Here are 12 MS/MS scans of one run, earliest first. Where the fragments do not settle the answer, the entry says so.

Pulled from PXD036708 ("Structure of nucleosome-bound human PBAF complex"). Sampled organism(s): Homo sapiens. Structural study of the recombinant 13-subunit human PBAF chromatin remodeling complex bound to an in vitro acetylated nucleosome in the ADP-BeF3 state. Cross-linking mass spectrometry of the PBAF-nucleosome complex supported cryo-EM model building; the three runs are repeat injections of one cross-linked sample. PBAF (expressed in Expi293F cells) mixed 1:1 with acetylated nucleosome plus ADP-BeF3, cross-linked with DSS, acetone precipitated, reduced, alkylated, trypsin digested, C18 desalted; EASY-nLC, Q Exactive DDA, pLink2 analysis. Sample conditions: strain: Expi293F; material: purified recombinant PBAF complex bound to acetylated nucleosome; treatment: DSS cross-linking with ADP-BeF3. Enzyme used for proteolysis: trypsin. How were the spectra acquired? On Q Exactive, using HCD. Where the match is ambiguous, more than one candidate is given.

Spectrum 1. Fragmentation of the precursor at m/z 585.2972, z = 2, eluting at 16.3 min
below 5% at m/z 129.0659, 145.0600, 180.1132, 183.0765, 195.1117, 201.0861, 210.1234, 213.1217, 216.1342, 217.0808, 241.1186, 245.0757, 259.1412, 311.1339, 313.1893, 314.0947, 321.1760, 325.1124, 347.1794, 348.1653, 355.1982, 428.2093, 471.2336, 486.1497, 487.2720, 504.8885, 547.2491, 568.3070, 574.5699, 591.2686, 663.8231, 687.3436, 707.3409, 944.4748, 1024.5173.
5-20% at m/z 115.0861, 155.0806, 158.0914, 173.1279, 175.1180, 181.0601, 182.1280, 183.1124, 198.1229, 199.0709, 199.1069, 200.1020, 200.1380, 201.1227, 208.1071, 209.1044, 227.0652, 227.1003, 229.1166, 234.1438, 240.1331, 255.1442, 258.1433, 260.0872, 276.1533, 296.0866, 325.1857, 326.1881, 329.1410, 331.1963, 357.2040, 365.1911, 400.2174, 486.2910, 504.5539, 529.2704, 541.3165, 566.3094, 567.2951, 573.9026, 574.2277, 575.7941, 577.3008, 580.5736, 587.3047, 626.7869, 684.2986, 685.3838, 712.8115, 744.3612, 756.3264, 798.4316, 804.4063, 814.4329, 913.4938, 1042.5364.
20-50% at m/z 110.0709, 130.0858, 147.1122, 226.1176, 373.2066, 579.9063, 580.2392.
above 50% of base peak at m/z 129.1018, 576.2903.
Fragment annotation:
* 110.0709 = imm(H)
* 129.1018 = y1-H2O
* 130.0858 = y1-NH3
* 147.1122 = y1
* 200.1380 = a2
* 210.1234 = b2-H2O
* 216.1342 = y2-H2O
* 234.1438 = y2
* 240.1331 = int(GIS-H2O)
* 258.1433 = int(GIS)
* 321.1760 = y3
* 347.1794 = b3-H2O
* 348.1653 = b3-NH3
* 365.1911 = b3
* 471.2336 = y9 2+
* 575.7941 = prec-H2O 2+
* 576.2903 = prec-NH3 2+
* 804.4063 = y8
Best candidate: QVHPDTGISSK as its M+1 isotope
Reliability: long shot, 25%
Lower-ranked matches: QPTVGGTSST(-18.01)PR (long shot, 15%); QPTVGGTSS(-18.01)TPR (long shot, 10%); QPTVGGTS(-18.01)STPR (long shot, 10%)
Measured neutral mass: 1168.580 Da (M+1 peak)

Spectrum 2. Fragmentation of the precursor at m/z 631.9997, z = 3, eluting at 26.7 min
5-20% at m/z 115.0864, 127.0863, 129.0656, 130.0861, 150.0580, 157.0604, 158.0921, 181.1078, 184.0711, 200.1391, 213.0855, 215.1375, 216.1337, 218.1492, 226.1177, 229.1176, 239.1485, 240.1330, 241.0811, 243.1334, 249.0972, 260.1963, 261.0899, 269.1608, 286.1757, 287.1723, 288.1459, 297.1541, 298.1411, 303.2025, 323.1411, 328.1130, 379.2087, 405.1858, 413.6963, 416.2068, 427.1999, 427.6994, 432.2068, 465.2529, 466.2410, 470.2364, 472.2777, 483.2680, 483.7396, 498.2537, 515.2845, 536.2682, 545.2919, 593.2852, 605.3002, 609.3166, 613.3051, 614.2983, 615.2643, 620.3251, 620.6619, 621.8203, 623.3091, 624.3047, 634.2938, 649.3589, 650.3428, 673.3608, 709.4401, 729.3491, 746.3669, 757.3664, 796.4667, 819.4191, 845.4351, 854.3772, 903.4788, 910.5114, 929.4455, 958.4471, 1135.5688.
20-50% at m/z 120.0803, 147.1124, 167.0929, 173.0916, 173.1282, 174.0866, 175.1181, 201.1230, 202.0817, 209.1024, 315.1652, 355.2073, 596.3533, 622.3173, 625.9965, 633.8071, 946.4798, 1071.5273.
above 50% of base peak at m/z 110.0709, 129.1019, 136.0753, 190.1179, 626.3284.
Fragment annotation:
* 110.0709 = imm(H)
* 120.0803 = b2-H2O 2+
* 129.1019 = y1-H2O
* 130.0861 = y1-NH3
* 136.0753 = imm(Y)
* 147.1124 = y1
* 200.1391 = y2-H2O
* 201.1230 = y2-NH3
* 218.1492 = y2
* 239.1485 = b2-H2O
* 240.1330 = b2-NH3
* 297.1541 = int(LNS-H2O)
* 315.1652 = int(LNS)
* 355.2073 = y3
* 379.2087 = int(LQH)
* 427.1999 = b6-H2O 2+
* 427.6994 = b6-NH3 2+
* 465.2529 = y4-H2O
* 466.2410 = y4-NH3
* 483.2680 = y4
* 483.7396 = b7-H2O 2+
* 593.2852 = b9 2+
* 596.3533 = y5
* 625.9965 = prec-H2O 3+
* 626.3284 = prec-NH3 3+
* 709.4401 = y6
* 796.4667 = y7
* 819.4191 = y13 2+
* 854.3772 = b6-NH3
* 910.5114 = y8
Best candidate: QKH(+57.02)QEYLNSILQHAK
Reliability: toss-up, 40%
Lower-ranked matches: QKHQE(+57.02)YLNSILQHAK (long shot, 10%)
Measured neutral mass: 1892.977 Da

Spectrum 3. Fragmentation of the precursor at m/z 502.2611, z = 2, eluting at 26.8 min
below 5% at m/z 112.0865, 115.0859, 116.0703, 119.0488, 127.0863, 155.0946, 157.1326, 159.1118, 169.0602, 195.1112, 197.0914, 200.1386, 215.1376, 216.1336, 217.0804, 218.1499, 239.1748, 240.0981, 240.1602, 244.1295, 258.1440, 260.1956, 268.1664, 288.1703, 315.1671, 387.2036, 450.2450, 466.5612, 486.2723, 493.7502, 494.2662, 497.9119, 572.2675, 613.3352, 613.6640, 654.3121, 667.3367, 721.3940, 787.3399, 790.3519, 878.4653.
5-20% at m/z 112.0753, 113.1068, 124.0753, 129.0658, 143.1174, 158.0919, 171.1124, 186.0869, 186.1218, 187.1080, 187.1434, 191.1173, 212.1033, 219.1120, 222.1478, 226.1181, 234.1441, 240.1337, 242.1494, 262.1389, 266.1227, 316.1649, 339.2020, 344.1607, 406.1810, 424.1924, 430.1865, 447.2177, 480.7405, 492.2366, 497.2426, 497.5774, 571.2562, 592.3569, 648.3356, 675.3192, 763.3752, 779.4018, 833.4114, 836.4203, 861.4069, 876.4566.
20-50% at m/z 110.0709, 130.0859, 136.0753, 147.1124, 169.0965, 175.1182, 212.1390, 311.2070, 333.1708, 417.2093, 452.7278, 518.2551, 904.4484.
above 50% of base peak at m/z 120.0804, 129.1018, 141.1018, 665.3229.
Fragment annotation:
* 120.0804 = imm(F)
* 129.1018 = y1-H2O
* 130.0859 = y1-NH3
* 141.1018 = int(S(-18.01)V-CO)
* 143.1174 = a2
* 147.1124 = y1
* 158.0919 = int(AN-CO)
* 169.0965 = int(S(-18.01)V)
* 171.1124 = b2
* 186.0869 = int(AN)
* 191.1173 = int(FA-CO)
* 212.1390 = a3
* 219.1120 = int(FA)
* 240.1337 = b3
* 244.1295 = y2-H2O
* 262.1389 = y2
* 311.2070 = a4
* 315.1671 = y3-H2O
* 316.1649 = int(S(-18.01)VF)
* 339.2020 = b4
* 387.2036 = int(AS(-18.01)VF)
* 417.2093 = y8 2+
* 447.2177 = y4
* 452.7278 = y9 2+
* 486.2723 = b5
* 493.7502 = prec-NH3 2+
* 518.2551 = y5
* 665.3229 = y6
* 833.4114 = y8
* 904.4484 = y9
Best candidate: VAS(-18.01)VFANADK
Reliability: toss-up, 60%
Measured neutral mass: 1002.508 Da

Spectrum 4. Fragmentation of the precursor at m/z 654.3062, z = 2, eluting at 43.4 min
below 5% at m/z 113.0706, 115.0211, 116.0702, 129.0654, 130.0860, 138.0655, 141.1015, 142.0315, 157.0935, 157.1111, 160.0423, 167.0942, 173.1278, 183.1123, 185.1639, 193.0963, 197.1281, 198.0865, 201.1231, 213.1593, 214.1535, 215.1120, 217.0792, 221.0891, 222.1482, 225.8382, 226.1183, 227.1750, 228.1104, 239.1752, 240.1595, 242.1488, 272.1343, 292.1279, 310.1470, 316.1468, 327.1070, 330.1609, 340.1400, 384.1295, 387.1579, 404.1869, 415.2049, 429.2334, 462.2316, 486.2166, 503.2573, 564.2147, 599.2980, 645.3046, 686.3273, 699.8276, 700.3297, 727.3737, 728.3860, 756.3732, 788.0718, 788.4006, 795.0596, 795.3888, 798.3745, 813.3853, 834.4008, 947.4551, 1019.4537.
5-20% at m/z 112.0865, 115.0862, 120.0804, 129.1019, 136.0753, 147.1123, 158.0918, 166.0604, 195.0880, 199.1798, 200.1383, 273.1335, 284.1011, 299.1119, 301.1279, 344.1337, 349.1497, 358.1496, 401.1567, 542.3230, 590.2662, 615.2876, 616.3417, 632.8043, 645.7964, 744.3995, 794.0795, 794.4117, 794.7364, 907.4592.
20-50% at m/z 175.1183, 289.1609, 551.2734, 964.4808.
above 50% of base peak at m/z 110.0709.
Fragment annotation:
* 110.0709 = imm(H)
* 112.0865 = imm(R-NH3)
* 136.0753 = imm(Y)
* 158.0918 = y1-NH3
* 175.1183 = y1
* 185.1639 = int(LV-CO)
* 193.0963 = int(GY-CO)
* 195.0880 = int(HG)
* 213.1593 = int(LV)
* 214.1535 = int(QL-CO)
* 215.1120 = y2-NH3
* 221.0891 = int(GY)
* 242.1488 = int(QL)
* 272.1343 = y3-NH3
* 289.1609 = y3
* 292.1279 = int(YQ)
* 344.1337 = b2
* 349.1497 = int(GYQ)
* 358.1496 = int(HGY)
* 387.1579 = y4-NH3
* 401.1567 = b3
* 404.1869 = y4
* 462.2316 = int(GYQL)
* 503.2573 = y5
* 551.2734 = y10 2+
* 564.2147 = b4
* 616.3417 = y6
* 645.3046 = prec-H2O 2+
* 645.7964 = prec-NH3 2+
* 727.3737 = y7-NH3
* 744.3995 = y7
* 907.4592 = y8
* 947.4551 = y9-NH3
* 964.4808 = y9
* 1019.4537 = b8
Best candidate: (+43.01)-YHGYQLVDGGR
Reliability: very likely, 85%
Modifications: carbamylation on the N-terminus
Matched intensity: 59%
Bonds covered: 9 of 10
Protein's organism: Homo sapiens
Measured neutral mass: 1306.598 Da

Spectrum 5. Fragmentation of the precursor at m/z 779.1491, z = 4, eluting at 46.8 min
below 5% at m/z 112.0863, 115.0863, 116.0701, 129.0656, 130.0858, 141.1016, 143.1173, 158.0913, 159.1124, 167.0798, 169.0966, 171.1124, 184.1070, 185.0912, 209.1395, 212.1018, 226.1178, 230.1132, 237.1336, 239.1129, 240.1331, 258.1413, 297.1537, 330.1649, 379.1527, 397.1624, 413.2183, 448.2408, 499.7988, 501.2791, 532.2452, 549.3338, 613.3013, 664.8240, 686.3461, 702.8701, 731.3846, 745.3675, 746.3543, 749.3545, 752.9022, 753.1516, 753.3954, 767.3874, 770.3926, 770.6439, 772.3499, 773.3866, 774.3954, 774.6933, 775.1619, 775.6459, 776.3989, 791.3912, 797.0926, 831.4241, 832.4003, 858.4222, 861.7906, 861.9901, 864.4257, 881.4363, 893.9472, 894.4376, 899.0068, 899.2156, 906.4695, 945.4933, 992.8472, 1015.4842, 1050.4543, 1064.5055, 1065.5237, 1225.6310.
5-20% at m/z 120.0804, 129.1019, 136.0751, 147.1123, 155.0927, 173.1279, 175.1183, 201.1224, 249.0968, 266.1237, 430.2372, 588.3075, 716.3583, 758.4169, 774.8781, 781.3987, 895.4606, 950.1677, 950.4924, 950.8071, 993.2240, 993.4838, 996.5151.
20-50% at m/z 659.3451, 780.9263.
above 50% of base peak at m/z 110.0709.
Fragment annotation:
* 110.0709 = imm(H)
* 112.0863 = imm(R-NH3)
* 141.1016 = int(AP-CO)
* 143.1173 = int(VA-CO)
* 158.0913 = y1-NH3
* 169.0966 = int(AP)
* 171.1124 = int(VA)
* 173.1279 = int(LS-CO)
* 175.1183 = y1
* 201.1224 = int(LS)
* 209.1395 = int(HV-CO)
* 212.1018 = int(QT-H2O)
* 226.1178 = int(PQ)
* 230.1132 = int(QT)
* 237.1336 = int(HV)
* 239.1129 = int(TH)
* 240.1331 = int(APA)
* 249.0968 = b2-NH3
* 258.1413 = int(VAS)
* 266.1237 = b2
* 297.1537 = int(PQA)
* 330.1649 = int(LSE)
* 379.1527 = b3-H2O
* 397.1624 = b3
* 413.2183 = y4-NH3
* 430.2372 = y4
* 448.2408 = y9 2+
* 501.2791 = y5
* 588.3075 = y6
* 659.3451 = y7
* 702.8701 = b12 2+
* 758.4169 = y8
* 767.3874 = b13 2+
* 831.4241 = b14 2+
* 895.4606 = y9
* 906.4695 = y25 3+
* 950.1677 = y26 3+
* 992.8472 = y27 3+
* 996.5151 = y10
* 1225.6310 = y12
Best candidate: HQMLSEIRPQAIEQVQTQTHVASAPASR
Reliability: near certain, 99%
Modifications: none
Matched intensity: 52%
Bonds covered: 15 of 27
Protein's organism: Homo sapiens
Measured neutral mass: 3112.567 Da

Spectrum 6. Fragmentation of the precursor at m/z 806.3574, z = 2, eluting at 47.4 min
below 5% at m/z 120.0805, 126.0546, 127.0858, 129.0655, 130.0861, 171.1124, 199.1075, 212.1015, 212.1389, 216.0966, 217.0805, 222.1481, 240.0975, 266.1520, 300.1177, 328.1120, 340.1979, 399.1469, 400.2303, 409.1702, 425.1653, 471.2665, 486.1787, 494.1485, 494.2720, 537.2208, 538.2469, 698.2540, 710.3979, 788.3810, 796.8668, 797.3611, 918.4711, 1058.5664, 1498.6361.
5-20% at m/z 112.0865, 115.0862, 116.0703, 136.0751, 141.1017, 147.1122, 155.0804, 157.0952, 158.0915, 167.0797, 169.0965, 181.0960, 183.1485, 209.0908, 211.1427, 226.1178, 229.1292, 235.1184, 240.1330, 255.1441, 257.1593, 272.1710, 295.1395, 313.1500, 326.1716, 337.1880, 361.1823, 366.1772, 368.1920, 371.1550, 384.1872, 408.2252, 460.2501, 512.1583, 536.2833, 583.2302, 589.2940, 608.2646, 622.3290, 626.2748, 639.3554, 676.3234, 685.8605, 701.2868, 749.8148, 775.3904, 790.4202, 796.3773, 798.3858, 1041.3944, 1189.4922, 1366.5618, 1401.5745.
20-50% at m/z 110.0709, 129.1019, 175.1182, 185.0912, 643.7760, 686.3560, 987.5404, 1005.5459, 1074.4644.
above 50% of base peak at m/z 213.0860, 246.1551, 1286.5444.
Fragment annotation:
* 112.0865 = imm(R-NH3)
* 158.0915 = y1-NH3
* 175.1182 = y1
* 183.1485 = a2
* 211.1427 = b2
* 229.1292 = y2-NH3
* 246.1551 = y2
* 300.1177 = int(PDS)
* 326.1716 = b3
* 328.1120 = int(DPD)
* 361.1823 = y3
* 399.1469 = int(SD(-18.01)DV)
* 425.1653 = int(PDPD)
* 460.2501 = y4
* 512.1583 = int(PDSD(-18.01)D)
* 538.2469 = b5
* 589.2940 = y5
* 643.7760 = y12 2+
* 676.3234 = y6
* 701.2868 = y13 2+
* 749.8148 = y14 2+
* 775.3904 = y7
* 1074.4644 = y10
* 1189.4922 = y11
* 1286.5444 = y12
* 1366.5618 = b13
* 1401.5745 = y13
* 1498.6361 = y14
Best candidate: IPDPDSD(-18.01)DVSEVDAR
Reliability: long shot, 35%
Lower-ranked matches: IPDPDSDD(-18.01)VSEVDAR (long shot, 35%); IPDPDS(-18.01)DDVSEVDAR (long shot, 20%)
Protein's organism: Homo sapiens
Measured neutral mass: 1610.700 Da

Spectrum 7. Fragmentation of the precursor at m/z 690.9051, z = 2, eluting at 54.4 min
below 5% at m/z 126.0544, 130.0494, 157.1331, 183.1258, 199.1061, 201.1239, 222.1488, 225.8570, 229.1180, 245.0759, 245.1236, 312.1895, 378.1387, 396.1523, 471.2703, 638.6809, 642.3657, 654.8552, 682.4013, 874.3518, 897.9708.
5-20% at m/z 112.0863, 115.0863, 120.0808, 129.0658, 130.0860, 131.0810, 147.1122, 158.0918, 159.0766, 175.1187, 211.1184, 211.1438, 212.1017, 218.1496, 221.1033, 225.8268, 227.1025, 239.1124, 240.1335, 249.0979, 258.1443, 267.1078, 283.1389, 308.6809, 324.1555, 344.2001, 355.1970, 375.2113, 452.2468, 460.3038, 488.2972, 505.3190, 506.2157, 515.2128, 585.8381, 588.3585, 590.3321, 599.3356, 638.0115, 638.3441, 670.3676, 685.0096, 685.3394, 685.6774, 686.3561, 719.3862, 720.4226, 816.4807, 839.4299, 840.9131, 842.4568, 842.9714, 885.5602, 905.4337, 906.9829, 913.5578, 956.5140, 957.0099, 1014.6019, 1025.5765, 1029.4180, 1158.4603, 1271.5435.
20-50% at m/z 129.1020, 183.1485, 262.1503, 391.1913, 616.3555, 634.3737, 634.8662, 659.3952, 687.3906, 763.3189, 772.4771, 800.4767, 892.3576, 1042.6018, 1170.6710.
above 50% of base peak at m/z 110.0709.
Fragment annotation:
* 129.1020 = y1-H2O
* 130.0860 = y1-NH3
* 147.1122 = y1
* 183.1485 = a2
* 201.1239 = y2-NH3
* 211.1438 = b2
* 218.1496 = y2
* 585.8381 = y11 2+
* 816.4807 = y8
* 1170.6710 = y11
Best candidate: LPPEKPLTSSLAK
Reliability: very likely, 85%
Modifications: none
Matched intensity: 15%
Bonds covered: 4 of 12
Protein's organism: Homo sapiens
Measured neutral mass: 1379.796 Da

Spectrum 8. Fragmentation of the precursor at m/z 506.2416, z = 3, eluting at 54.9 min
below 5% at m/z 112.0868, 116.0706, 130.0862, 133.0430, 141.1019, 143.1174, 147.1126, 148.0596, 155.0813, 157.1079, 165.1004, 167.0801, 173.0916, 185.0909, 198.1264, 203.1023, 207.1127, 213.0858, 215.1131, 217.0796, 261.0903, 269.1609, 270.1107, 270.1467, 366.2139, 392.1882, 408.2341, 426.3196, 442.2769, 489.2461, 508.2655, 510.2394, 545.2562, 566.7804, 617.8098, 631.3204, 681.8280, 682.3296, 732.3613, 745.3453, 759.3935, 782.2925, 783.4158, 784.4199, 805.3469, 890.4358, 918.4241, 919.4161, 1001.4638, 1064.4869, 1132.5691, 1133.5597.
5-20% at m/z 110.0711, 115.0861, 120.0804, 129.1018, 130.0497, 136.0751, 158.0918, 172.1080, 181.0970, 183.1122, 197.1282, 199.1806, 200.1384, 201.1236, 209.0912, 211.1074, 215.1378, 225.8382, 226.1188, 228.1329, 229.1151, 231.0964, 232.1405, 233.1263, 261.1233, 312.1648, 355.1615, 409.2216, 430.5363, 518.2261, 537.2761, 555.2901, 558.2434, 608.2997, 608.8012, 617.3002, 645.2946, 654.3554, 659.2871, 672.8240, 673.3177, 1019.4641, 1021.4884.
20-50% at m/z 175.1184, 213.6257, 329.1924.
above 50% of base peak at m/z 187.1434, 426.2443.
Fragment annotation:
* 112.0868 = imm(R-NH3)
* 157.1079 = y1-H2O
* 158.0918 = y1-NH3
* 165.1004 = y3 2+
* 175.1184 = y1
* 213.6257 = y4 2+
* 215.1131 = y2-NH3
* 232.1405 = y2
* 261.0903 = b2
* 312.1648 = y3-NH3
* 329.1924 = y3
* 408.2341 = y4-H2O
* 409.2216 = y4-NH3
* 426.2443 = y4
* 537.2761 = y5-H2O
* 555.2901 = y5
* 654.3554 = y6
Best candidate: EMEQITEVEPPGR as its M+2 isotope
Reliability: near certain, 98%
Modifications: none
Matched intensity: 35%
Bonds covered: 7 of 12
Protein's organism: Homo sapiens
Measured neutral mass: 1515.703 Da (M+2 peak)

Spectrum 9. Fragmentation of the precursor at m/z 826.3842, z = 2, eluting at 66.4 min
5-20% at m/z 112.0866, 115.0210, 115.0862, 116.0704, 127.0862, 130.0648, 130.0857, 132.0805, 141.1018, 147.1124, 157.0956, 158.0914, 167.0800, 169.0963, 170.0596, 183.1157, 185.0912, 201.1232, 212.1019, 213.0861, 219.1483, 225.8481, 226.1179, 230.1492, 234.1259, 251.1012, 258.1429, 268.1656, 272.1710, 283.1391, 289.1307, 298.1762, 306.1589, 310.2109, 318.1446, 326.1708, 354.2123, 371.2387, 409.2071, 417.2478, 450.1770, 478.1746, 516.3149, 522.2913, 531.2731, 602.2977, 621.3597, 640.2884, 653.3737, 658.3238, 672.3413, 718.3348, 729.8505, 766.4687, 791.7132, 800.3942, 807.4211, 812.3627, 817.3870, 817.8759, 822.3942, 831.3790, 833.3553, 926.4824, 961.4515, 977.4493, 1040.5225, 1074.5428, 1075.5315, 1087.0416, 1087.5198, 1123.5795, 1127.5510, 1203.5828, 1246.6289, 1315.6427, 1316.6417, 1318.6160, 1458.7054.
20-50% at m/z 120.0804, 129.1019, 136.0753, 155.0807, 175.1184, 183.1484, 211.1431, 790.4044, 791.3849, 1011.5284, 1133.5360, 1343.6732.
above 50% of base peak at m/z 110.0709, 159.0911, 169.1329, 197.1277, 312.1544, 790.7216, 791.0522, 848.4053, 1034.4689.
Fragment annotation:
* 110.0709 = imm(H)
* 112.0866 = imm(R-NH3)
* 120.0804 = imm(F)
* 136.0753 = imm(Y)
* 158.0914 = y1-NH3
* 159.0911 = imm(W)
* 175.1184 = y1
* 306.1589 = a2
* 417.2478 = y3
* 516.3149 = y4
* 602.2977 = y9 2+
* 653.3737 = y5
* 766.4687 = y6
* 817.3870 = prec-H2O 2+
* 817.8759 = prec-NH3 2+
* 926.4824 = y7
* 1040.5225 = y8
* 1203.5828 = y9
* 1318.6160 = y10
Best candidate: WFDYNC(+57.02)IHVIER
Reliability: very likely, 95%
Modifications: carbamidomethylation on C6
Matched intensity: 20%
Bonds covered: 9 of 11
Protein's organism: Homo sapiens
Measured neutral mass: 1650.754 Da

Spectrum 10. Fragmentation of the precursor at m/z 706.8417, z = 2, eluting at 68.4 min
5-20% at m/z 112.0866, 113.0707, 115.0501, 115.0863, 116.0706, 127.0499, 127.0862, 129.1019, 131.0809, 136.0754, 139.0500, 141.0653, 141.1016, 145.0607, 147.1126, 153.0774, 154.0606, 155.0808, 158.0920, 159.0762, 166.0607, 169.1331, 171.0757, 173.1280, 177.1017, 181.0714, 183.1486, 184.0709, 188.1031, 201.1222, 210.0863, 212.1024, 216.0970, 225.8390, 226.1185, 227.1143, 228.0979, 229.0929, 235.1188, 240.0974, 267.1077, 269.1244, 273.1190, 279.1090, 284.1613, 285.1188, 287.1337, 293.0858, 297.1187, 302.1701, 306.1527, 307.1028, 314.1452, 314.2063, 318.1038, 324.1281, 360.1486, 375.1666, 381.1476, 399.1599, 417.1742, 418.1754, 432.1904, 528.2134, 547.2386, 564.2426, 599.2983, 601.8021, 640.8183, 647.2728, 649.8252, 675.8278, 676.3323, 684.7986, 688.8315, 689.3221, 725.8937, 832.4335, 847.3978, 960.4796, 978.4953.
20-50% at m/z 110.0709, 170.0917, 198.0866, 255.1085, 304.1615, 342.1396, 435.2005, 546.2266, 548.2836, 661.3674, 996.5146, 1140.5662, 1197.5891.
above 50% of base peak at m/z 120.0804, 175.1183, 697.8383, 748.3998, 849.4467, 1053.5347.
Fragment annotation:
* 112.0866 = imm(R-NH3)
* 115.0501 = b2
* 120.0804 = imm(F)
* 127.0499 = int(GS-H2O)
* 131.0809 = int(GT-CO)
* 141.0653 = int(GT-H2O)
* 145.0607 = int(GS)
* 158.0920 = y1-NH3
* 159.0762 = int(GT)
* 173.1280 = int(SL-CO)
* 175.1183 = y1
* 188.1031 = a3
* 198.0866 = b3-H2O
* 201.1222 = int(SL)
* 216.0970 = b3
* 255.1085 = b4-H2O
* 273.1190 = b4
* 284.1613 = int(TSL-H2O)
* 287.1337 = y2-NH3
* 302.1701 = int(TSL)
* 304.1615 = y2
* 314.2063 = int(SLL)
* 342.1396 = b5-H2O
* 360.1486 = b5
* 399.1599 = b6-H2O
* 417.1742 = b6
* 418.1754 = y3-NH3
* 435.2005 = y3
* 546.2266 = b7-H2O
* 548.2836 = y4
* 564.2426 = b7
* 599.2983 = y11 2+
* 640.8183 = y12-H2O 2+
* 647.2728 = b8-H2O
* 649.8252 = y12 2+
* 661.3674 = y5
* 697.8383 = prec-H2O 2+
* 748.3998 = y6
* 847.3978 = b10-H2O
* 849.4467 = y7
* 960.4796 = b11-H2O
* 996.5146 = y8
* 1053.5347 = y9
* 1140.5662 = y10
* 1197.5891 = y11
Best candidate: GGTGSGFTSLLMER
Reliability: near certain, 99%
Modifications: none
Matched intensity: 66%
Bonds covered: 12 of 13
Measured neutral mass: 1411.669 Da

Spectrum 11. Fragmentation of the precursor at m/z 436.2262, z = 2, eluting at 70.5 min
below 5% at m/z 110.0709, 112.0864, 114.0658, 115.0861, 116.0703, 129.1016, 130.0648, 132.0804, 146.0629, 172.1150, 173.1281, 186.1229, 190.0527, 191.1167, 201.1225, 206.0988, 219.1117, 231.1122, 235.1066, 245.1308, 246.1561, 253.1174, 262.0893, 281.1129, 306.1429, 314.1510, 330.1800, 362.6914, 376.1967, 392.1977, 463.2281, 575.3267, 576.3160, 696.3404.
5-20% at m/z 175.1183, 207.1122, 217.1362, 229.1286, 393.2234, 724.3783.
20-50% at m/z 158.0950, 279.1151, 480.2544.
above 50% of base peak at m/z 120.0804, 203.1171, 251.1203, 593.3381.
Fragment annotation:
* 112.0864 = imm(R-NH3)
* 120.0804 = imm(F)
* 173.1281 = int(LS-CO)
* 175.1183 = y1
* 191.1167 = int(FA-CO)
* 201.1225 = int(LS)
* 207.1122 = int(SF-CO)
* 217.1362 = int(ML-CO)
* 219.1117 = int(FA)
* 229.1286 = y2-NH3
* 235.1066 = int(SF)
* 245.1308 = int(ML)
* 246.1561 = y2
* 251.1203 = a2
* 279.1151 = b2
* 306.1429 = int(SFA)
* 362.6914 = y6 2+
* 376.1967 = y3-NH3
* 392.1977 = b3
* 393.2234 = y3
* 463.2281 = y4-NH3
* 480.2544 = y4
* 575.3267 = y5-H2O
* 576.3160 = y5-NH3
* 593.3381 = y5
* 724.3783 = y6
Best candidate: FMLSFAR
Reliability: near certain, 99%
Modifications: none
Matched intensity: 75%
Bonds covered: 6 of 6
Protein's organism: Homo sapiens
Measured neutral mass: 870.438 Da

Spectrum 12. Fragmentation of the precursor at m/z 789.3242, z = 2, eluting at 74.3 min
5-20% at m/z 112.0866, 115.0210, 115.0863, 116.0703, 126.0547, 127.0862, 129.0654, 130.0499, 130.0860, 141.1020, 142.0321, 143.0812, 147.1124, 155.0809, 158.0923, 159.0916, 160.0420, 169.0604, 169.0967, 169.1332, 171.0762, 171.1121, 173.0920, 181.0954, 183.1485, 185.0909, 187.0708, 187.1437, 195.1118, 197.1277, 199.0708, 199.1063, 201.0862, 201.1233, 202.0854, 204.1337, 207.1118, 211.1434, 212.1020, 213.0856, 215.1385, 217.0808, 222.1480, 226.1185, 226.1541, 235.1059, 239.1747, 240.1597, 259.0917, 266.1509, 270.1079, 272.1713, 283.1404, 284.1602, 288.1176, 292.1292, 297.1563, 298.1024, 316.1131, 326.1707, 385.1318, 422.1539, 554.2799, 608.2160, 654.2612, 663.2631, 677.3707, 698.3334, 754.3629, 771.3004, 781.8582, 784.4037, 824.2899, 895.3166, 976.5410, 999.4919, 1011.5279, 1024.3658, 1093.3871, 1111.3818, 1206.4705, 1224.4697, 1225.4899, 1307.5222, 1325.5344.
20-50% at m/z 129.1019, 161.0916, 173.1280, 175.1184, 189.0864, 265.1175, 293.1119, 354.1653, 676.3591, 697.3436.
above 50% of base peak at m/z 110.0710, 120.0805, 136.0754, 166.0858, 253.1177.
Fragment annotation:
* 120.0805 = imm(F)
* 136.0754 = imm(Y)
* 166.0858 = y1
* 235.1059 = y2-H2O
* 253.1177 = y2
* 265.1175 = a2
* 270.1079 = int(SEA-H2O)
* 288.1176 = int(SEA)
* 293.1119 = b2
* 298.1024 = int(EEG-H2O)
* 316.1131 = int(EEG)
* 354.1653 = y3
* 422.1539 = b3
* 554.2799 = y5
* 608.2160 = b5
* 754.3629 = y7
* 824.2899 = b7
* 895.3166 = b8
* 1024.3658 = b9
* 1093.3871 = b10-H2O
* 1206.4705 = b11-H2O
* 1224.4697 = b11
* 1307.5222 = b12-H2O
* 1325.5344 = b12
Best candidate: YEEGESEAESITSF
Reliability: near certain, 99%
Modifications: none
Matched intensity: 39%
Bonds covered: 9 of 13
Protein's organism: Homo sapiens
Measured neutral mass: 1576.634 Da